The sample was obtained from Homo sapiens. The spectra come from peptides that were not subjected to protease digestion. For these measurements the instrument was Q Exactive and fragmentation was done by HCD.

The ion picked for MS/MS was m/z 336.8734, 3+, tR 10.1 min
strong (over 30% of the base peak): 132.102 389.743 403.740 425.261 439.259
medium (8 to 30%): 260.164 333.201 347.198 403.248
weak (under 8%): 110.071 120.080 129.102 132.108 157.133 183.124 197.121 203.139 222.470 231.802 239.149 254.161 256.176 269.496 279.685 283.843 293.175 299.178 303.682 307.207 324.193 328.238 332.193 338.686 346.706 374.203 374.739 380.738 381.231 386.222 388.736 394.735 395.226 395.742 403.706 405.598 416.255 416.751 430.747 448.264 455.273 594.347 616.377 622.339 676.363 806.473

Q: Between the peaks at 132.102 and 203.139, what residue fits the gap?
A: The gap amounts to 71.037; the matching residue is alanine (A) at residue mass 71.037.

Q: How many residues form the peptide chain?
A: 9 residues long.

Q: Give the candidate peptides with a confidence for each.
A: VRHGRSLAL
ID confidence: 0.99

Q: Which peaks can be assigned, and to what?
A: y_1 at 132.102; y_2 at 203.139; y_6 at 616.377; y_8++ at 455.273; b_2 at 256.176; b_3++ at 197.121; b_5++ at 303.682; b_6++ at 347.198; b_7 at 806.473; b_7++ at 403.740; b_8++ at 439.259; b_2-NH3 at 239.149; b_2-NH3++ at 120.080; b_6-NH3 at 676.363; b_6-NH3++ at 338.686; b_7-H2O++ at 394.735; b_7-NH3++ at 395.226; b_8-NH3++ at 430.747; imm. H at 110.071